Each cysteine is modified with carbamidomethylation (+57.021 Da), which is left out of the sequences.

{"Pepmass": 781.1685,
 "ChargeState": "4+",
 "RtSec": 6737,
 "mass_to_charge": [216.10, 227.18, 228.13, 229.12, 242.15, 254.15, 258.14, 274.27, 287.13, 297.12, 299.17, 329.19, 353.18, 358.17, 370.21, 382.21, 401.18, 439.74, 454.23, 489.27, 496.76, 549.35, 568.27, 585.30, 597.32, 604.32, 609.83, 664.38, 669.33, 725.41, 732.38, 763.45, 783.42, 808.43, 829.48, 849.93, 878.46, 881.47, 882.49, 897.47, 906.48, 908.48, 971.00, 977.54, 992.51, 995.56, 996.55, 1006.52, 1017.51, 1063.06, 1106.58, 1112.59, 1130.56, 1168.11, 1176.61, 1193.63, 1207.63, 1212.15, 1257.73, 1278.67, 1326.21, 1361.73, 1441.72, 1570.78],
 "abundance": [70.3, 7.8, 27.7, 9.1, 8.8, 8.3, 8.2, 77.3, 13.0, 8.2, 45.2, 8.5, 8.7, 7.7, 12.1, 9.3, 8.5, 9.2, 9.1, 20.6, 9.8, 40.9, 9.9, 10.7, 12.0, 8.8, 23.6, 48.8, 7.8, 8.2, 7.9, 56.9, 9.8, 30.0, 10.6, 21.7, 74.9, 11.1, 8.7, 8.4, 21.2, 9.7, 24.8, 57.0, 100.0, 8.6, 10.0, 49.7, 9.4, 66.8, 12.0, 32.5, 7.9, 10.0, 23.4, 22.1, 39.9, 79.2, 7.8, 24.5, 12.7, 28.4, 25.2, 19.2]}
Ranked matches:
1. LASQANIAQVLAELKEYATEVDVDFVRK as its M+1 isotope [probable, 90%]
Chemical formula: C139H226N36O45 | Monoisotopic mass: 3119.6503 Da | Matched intensity: 71% | Bond coverage: 19 of 27 | Order not fixed by the main ion series: L1-N6, F25-K28
Annotated peaks: internal SQ 216.10, internal NI 228.13, internal EV 229.12, b3-H2O 254.15, internal KE 258.14, internal ASQ 287.13, internal ANI 299.17, internal ASQA 358.17, internal ANIA 370.21, b4-H2O 382.21, internal SQAN 401.18, y7++ 439.74, b5-NH3 454.23, y8++ 489.27, y4 549.35, b6-NH3 568.27, b6 585.30, y10++ 604.32, y5 664.38, y6 763.45, y21+++ 808.43, y14++ 849.93, y7 878.46, b9 897.47, y15++ 906.48, y16++ 971.00, y8 977.54, b10 996.55, y17++ 1006.52, y18++ 1063.06, y9 1106.58, y19++ 1112.59, y20-NH3++ 1168.11, y20++ 1176.61, y10 1207.63, y21++ 1212.15, y11 1278.67, y12 1441.72, y13 1570.78

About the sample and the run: Sampled organism(s): Homo sapiens. Sample details: material: lung tissue; clinical group: lung adenocarcinoma tumor; method: nanoLC-MS/MS, Q Exactive Plus, data-dependent, label-free. The enzyme used for digestion was trypsin. How were the ions fragmented? By HCD.